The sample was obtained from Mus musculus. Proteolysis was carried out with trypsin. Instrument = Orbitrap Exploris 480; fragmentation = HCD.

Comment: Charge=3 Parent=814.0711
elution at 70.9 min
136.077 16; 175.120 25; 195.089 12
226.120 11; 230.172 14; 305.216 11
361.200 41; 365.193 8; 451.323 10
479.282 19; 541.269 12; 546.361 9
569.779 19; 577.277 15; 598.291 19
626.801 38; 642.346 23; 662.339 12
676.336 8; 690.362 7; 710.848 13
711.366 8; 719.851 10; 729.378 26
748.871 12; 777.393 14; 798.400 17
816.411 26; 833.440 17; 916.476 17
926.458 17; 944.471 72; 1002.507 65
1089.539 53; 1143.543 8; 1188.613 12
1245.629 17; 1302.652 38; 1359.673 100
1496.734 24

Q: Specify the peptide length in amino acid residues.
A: Its length is 20 residues.

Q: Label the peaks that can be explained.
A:
136.077 → imm. Y
175.120 → y1
195.089 → internal HG
226.120 → internal PQ
305.216 → whole tag
361.200 → y2
479.282 → b2
541.269 → b7 2+
569.779 → b8 2+
577.277 → y4
598.291 → b9 2+
626.801 → b10 2+
642.346 → b3
676.336 → b11 2+
690.362 → y5
710.848 → b12-H2O 2+
711.366 → b4-H2O
719.851 → b12 2+
729.378 → b4
748.871 → y14 2+
777.393 → y6
798.400 → b5-H2O
816.411 → b5
916.476 → a6
926.458 → b6-H2O
944.471 → b6
1002.507 → y8
1089.539 → y9
1188.613 → y10
1245.629 → y11
1302.652 → y12
1359.673 → y13
1496.734 → y14

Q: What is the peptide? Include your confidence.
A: (+304.21)-SSYSSQHGGGVSPQSLSEWR, probability 0.99